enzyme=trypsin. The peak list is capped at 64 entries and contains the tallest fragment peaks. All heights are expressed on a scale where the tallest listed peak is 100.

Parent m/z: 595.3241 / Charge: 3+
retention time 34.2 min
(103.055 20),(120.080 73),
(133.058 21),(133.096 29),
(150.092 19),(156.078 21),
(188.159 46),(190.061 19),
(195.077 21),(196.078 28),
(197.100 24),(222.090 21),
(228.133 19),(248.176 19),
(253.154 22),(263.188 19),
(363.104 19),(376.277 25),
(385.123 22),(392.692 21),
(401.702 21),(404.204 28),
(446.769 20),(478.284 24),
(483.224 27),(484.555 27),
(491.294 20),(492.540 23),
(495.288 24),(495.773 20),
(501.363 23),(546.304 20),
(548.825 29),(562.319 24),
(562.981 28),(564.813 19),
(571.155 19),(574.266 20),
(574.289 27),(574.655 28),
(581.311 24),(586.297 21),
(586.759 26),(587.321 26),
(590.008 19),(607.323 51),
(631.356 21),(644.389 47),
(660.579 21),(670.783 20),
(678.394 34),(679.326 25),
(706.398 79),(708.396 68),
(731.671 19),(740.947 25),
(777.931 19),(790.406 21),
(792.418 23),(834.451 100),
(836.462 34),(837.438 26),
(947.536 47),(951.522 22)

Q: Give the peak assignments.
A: y1 = 376.277; y4 = 708.396; y5 = 837.438; b2 = 478.284; b3 = 607.323; b4 = 706.398; b5 = 834.451; b6 = 947.536; y3-H2O = 562.319; y4-CH4SO = 644.389; immonium F = 120.080

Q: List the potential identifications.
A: [+229.1629]-TFEVQIEQGM[+15.9949]K[+229.1629]
How sure: firm

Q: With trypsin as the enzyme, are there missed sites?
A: Zero missed sites.